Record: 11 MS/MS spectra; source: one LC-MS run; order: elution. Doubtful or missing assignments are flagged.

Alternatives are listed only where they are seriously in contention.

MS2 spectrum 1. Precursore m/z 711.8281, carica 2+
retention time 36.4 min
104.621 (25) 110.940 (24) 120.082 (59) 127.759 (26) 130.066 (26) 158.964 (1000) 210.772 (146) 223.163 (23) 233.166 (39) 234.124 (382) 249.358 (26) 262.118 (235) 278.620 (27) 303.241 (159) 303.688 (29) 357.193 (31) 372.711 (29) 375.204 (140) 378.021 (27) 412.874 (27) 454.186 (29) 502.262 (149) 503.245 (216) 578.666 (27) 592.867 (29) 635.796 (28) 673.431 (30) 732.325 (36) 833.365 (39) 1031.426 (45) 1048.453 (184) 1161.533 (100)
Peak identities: Imm-F at 120.08, a2 at 234.12, b2 at 262.12, b3-H2O at 357.19, b3 at 375.20, y5 at 502.26, y7 at 732.33, y8 at 833.37, y10-NH3 at 1031.43, y10 at 1048.45, y11 at 1161.53
Candidate sequences:
- NFLNTTN(+0.98)DPNSGK (prob. 50%)
- NFLNTTNDPN(+0.98)SGK (prob. 35%)
The peaks do not settle the modification site.

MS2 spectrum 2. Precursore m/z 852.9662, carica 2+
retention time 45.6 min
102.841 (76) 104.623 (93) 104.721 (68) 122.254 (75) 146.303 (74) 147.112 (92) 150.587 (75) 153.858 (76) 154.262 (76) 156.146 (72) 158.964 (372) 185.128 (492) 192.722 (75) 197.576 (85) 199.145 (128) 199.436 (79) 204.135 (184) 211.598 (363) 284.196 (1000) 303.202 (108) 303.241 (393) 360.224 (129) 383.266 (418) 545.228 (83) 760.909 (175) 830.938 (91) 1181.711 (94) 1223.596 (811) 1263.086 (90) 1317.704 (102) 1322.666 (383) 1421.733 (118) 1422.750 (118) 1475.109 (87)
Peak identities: y1 at 147.11, b2 at 185.13, internal-VV at 199.15, y2 at 204.14, b3 at 284.20, y3 at 303.20, y4 at 360.22, b4 at 383.27, y16++ at 760.91, y13 at 1223.60, y14 at 1322.67, y15 at 1421.73
Candidate sequences:
- AIVVVGNETGQVGVGVGK with a sodium ion in place of a proton (+21.982 Da) (unlocalised) (prob. 40%)

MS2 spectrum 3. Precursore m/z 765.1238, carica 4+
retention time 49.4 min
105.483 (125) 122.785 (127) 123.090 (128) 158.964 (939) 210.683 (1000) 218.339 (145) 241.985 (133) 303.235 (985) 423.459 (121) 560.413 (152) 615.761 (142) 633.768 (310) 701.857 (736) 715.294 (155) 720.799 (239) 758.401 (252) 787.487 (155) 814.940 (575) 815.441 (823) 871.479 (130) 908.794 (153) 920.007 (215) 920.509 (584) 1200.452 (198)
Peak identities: y12++ at 701.86, y13++ at 758.40, y14++ at 814.94, y14++ M+1 at 815.44, y15++ at 871.48, y16++ at 920.01, y16++ M+1 at 920.51, b10-H2O at 1200.45
Candidate sequences:
- EGM(+15.99)SFQHPC(+57.02)QPLLIATYNPEEGPLRR as its M+1 isotope (prob. 60%)

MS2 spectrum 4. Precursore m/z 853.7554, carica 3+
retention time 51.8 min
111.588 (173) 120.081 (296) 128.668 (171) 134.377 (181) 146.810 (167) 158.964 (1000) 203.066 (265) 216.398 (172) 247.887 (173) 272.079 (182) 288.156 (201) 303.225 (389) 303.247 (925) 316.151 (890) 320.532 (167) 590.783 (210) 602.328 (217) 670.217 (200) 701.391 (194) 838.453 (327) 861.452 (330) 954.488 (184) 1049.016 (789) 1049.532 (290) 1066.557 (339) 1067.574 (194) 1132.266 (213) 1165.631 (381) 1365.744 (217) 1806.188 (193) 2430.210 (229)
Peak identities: Imm-F at 120.08, b2 at 203.07, a3 at 288.16, b3 at 316.15, y5 at 602.33, y6 at 701.39, y7 at 838.45, y15++ at 861.45, y17++ at 954.49, y9-NH3 at 1049.53, y9 at 1066.56, y10 at 1165.63, y12 at 1365.74
Candidate sequences:
- SDIFSTGENNQTVVEVHVLQGER as its M+1 isotope (prob. 90%)
Calculated mass: 2557.2409 Da; Bonds covered: 10 of 22; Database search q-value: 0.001; Order not shown by the fragments: S1-D2, F4-T6, G7-E8, N9-Q11, T12-V13, E15-V16, L19-R23

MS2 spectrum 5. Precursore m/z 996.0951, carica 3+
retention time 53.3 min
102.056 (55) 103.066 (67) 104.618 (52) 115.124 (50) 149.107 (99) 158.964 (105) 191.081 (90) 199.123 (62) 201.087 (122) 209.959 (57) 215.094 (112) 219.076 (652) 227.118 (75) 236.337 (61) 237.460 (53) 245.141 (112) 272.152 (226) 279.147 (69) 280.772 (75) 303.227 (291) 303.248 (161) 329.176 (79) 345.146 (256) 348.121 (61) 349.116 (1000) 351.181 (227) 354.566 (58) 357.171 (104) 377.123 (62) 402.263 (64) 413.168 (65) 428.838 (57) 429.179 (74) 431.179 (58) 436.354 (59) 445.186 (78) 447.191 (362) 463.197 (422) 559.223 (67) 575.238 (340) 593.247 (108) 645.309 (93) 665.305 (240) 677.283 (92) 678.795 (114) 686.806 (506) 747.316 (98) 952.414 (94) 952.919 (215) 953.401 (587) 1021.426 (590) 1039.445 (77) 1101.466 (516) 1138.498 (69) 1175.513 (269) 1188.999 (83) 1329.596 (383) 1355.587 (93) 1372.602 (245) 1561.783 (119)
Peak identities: y17++ at 1101.47, y12-NH3 at 1561.78
Candidate sequences:
- TFTGDFDDDDDYYNRRPAPRDDYR as its M+1 isotope (prob. 60%)

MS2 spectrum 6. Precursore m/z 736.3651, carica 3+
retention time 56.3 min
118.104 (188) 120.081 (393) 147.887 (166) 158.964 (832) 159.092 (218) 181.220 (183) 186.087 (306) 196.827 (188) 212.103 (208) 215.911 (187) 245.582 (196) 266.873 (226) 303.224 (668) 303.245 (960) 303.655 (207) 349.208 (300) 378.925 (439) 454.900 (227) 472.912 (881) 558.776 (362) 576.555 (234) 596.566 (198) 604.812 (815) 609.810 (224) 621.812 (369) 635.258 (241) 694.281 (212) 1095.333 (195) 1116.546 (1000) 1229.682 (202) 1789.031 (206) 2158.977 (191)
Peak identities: Imm-F at 120.08, Imm-W at 159.09, b2 at 186.09, y3 at 349.21, y10++ at 558.78, y10 at 1116.55
Candidate sequences:
- GQAQGLTWFTPNEEQGLTTK as its M+1 isotope (prob. 60%)

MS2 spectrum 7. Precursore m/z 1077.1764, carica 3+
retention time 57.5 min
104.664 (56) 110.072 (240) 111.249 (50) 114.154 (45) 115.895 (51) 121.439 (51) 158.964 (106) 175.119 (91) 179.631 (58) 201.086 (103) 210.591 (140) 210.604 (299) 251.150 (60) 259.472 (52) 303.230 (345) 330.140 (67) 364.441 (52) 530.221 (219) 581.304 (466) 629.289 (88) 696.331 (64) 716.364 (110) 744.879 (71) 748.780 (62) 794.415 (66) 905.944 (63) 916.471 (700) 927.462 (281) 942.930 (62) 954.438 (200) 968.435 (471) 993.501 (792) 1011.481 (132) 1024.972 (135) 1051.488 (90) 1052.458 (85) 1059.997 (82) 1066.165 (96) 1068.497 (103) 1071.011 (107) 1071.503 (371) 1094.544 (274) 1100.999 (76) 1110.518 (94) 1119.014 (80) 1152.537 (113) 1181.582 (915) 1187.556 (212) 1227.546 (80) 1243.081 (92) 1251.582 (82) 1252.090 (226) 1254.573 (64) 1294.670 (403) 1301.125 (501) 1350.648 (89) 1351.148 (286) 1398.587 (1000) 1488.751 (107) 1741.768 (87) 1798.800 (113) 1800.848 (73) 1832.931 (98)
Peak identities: Imm-H at 110.07, y1 at 175.12, b2 at 201.09, internal-HL at 251.15, internal-SNQ at 330.14, b5 at 530.22, y5 at 581.30, b6 at 629.29, y6 at 696.33, y13++ at 716.36, y14++ at 744.88, y15++ at 794.42, y17++ at 916.47, b9 at 927.46, b18++ at 968.44, y9 at 993.50, b19++ at 1024.97, b20++ at 1068.50, precursor-NH3+++ at 1071.50, y10 at 1094.54, b21++ at 1119.01, y11 at 1181.58, y22++ at 1187.56, y23-NH3++ at 1243.08, y23++ at 1251.58, y23++ M+1 at 1252.09, y12 at 1294.67, y24++ at 1301.13, y25++ at 1350.65, b13 at 1398.59, y14 at 1488.75, b16 at 1741.77, b17 at 1798.80
Candidate sequences:
- AESNQVVQAYNGDPFVGHLSTPISDSAFTR, carrying a sodium ion in place of a proton (+21.982 Da) at an undetermined site (prob. 90%)

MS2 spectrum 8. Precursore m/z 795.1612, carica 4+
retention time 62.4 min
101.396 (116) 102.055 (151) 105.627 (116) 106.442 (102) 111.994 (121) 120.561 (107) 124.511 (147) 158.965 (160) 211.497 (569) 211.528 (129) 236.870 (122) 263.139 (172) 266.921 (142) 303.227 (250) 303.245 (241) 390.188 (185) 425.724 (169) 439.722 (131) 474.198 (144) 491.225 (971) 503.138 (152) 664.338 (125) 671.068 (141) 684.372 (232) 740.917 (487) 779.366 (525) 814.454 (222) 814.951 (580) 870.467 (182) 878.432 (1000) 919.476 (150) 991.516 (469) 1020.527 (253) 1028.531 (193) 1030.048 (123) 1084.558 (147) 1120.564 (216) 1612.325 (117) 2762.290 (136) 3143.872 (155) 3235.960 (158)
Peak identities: none
Candidate sequences: unknown

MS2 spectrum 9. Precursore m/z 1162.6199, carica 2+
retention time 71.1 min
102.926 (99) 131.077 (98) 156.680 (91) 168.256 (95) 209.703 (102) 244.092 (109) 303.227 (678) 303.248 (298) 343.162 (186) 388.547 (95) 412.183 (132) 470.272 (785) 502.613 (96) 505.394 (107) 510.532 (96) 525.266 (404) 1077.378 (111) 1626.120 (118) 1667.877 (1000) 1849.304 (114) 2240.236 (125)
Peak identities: b2 at 244.09, b3 at 343.16, b4-H2O at 412.18, y4 at 470.27, b5-H2O at 525.27, y15 at 1667.88
Candidate sequences:
- DQVSLIPFQGENAEVLLPPTR as its M+1 isotope (prob. 60%)

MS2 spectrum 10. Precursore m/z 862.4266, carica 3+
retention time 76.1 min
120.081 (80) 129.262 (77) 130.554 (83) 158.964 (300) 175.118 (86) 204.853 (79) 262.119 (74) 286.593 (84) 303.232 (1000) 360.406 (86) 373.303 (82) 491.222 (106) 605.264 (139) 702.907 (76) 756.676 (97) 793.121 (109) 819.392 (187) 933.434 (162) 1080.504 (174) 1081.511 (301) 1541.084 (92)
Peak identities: Imm-F at 120.08, y1 at 175.12, y4 at 491.22, y5 at 605.26, y7 at 819.39, y8 at 933.43, y9 at 1080.50, y9 M+1 at 1081.51
Candidate sequences:
- SGNSFLSVAVVEGGSIFNTLNSNDR as its M+1 isotope (prob. 90%)
Calculated mass: 2583.2565 Da; Bonds covered: 6 of 24; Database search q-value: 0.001; Order not shown by the fragments: S1-I16, T19-L20, S22-D24

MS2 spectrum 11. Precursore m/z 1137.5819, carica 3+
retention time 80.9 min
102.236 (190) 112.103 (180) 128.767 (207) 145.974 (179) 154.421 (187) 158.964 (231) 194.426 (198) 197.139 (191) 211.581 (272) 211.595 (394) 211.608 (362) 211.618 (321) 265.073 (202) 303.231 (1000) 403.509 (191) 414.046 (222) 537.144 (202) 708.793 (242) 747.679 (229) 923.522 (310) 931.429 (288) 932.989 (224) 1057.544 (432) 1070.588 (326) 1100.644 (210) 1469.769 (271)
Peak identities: y9 at 923.52, y19++ at 1057.54, y10 at 1070.59
Candidate sequences:
- EDMENVVIVGPLPGEQYQEIVFPVLSPDPAK as its M+1 isotope (prob. 55%)

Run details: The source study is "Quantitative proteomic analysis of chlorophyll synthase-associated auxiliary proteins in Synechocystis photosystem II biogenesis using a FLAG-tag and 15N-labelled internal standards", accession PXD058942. The sample analysed here came from Synechocystis sp. PCC 6803. The study examines how chlorophyll synthase (ChlG) associates with Ycf39 and the high-light-inducible proteins HliC and HliD during photosystem II biogenesis in Synechocystis. FLAG-tagged ChlG complexes were pulled down from thylakoid membranes and quantified by mass spectrometry against 15N-labelled artificial protein standards. The deposited runs are two replicate pulldowns from the HliC knock-out strain after a shift to high light. Thylakoid membranes solubilized with dodecyl-maltoside and glycol-diosgenin; anti-FLAG immunoaffinity purification of FLAG-ChlG; eluate spiked with 15N-labelled concatenated peptide standard; Lys-C/trypsin digestion; LC-MS/MS on Q Exactive HF. Sample details: strain: FLAG-ChlG/ΔchlG/ΔhliC; genotype: FLAG-tagged ChlG, chlG deletion, hliC knockout; material: thylakoid membranes; treatment: high light (300 µmol photons m-2 s-1); time: 2 h high light; medium: BG11; extract: anti-FLAG pulldown of FLAG-ChlG complexes. Proteins were cut into peptides with trypsin. Instrument of acquisition: Q Exactive HF.